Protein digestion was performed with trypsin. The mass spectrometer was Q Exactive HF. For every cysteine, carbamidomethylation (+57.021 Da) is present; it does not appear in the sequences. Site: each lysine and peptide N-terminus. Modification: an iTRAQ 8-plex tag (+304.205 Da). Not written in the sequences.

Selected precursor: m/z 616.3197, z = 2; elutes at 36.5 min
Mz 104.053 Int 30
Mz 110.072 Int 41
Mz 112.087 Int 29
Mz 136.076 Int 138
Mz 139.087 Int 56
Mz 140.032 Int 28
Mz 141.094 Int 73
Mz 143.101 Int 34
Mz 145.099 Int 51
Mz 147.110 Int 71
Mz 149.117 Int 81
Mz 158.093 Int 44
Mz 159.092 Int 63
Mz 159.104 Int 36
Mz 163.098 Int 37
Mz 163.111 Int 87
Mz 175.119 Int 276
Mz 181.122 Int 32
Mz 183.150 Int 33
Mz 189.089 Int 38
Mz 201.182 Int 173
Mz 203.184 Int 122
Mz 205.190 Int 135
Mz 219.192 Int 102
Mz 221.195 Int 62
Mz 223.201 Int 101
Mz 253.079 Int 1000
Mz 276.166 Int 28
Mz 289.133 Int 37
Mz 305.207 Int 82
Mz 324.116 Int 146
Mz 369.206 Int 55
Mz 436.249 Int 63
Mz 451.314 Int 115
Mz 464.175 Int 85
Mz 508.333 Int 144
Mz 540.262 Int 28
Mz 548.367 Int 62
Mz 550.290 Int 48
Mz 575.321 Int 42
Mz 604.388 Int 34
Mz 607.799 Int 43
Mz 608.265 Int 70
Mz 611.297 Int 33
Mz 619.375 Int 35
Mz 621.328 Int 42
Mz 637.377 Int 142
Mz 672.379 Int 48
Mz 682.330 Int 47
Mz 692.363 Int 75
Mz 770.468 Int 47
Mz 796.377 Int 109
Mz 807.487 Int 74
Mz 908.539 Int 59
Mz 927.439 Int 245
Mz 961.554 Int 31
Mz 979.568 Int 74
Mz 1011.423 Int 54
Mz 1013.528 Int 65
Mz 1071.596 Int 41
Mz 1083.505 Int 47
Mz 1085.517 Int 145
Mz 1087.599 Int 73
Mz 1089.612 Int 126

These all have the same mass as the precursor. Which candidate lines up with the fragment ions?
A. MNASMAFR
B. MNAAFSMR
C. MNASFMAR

B, namely MNAAFSMR.

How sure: confident
Assigned peaks:
y1	175.119
y4	540.262
y5	611.297
y6	682.330
y7	796.377
b1	436.249
b2	550.290
b3	621.328
b4	692.363
y1-NH3	158.093
y2-NH3	289.133
precursor-NH3²⁺	607.799
M immonium	104.053
R-NH3 immonium	112.087